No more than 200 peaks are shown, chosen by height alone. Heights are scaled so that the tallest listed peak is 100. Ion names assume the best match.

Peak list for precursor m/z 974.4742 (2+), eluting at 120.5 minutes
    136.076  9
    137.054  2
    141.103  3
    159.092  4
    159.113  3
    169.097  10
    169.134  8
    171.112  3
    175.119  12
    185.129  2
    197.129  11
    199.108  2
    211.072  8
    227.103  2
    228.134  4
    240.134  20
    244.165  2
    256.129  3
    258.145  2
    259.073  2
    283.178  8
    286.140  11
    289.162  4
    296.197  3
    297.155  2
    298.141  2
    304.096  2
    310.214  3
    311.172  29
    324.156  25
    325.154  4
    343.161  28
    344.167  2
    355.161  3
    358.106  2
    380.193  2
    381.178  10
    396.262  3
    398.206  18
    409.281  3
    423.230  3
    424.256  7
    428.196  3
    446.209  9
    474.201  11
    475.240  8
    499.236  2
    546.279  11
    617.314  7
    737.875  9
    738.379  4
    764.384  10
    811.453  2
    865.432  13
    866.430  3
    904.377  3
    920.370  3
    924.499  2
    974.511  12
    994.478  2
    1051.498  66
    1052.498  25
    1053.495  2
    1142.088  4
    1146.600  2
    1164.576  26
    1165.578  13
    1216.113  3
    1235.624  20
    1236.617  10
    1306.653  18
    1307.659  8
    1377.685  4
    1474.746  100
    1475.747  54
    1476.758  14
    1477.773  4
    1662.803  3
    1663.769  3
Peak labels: 175.119 is y1, 289.162 is y2, 475.240 is y3, 546.279 is y4, 617.314 is y5, 764.384 is y6, 865.432 is y7, 994.478 is y8, 1051.498 is y9, 1164.576 is y10, 1235.624 is y11, 1306.653 is y12, 1377.685 is y13, 1474.746 is y14, 737.875 is y14++, 1662.803 is y16, 286.140 is b3, 343.161 is b4, 474.201 is b5, 325.154 is b4-H2O, 258.145 is a3, 446.209 is a5, 141.103 is internal-PA-CO, 169.097 is internal-PA, 171.112 is internal-GL, 185.129 is internal-AI, 228.134 is internal-GLG, 240.134 is internal-PAA, 311.172 is internal-PAAA, 424.256 is internal-PAAAI, 159.092 is immonium W, 344.167 is b4 isotope, 738.379 is y14++ isotope, 866.430 is y7 isotope, 1052.498 is y9 isotope, 1053.495 is y9 2nd isotope, 1165.578 is y10 isotope, 1236.617 is y11 isotope, 1307.659 is y12 isotope, 1475.747 is y14 isotope, 1476.758 is y14 2nd isotope, 1477.773 is y14 3rd isotope
Best match: DGLGMPAAAIGETFAAWNR - 99%
Calculated mass: 1946.9309 Da | Intensity explained: 77% | Bond coverage: 16 of 18 | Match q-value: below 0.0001 | Protein: 6-phosphogluconate dehydrogenase, decarboxylating (Pden_2393, A1B4N7) | Taxon: Paracoccus denitrificans | Neutral mass: 1946.934 Da | Order not fixed by the main ion series: D1-L3

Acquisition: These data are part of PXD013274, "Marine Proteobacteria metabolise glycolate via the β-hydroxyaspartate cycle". Organism: Paracoccus denitrificans PD1222. Recorded for this sample: strain: PD1222; material: cells; time: mid-exponential phase; extract: SDS lysate, tryptic peptides (SP3). The protease here was trypsin. Spectra from Q Exactive.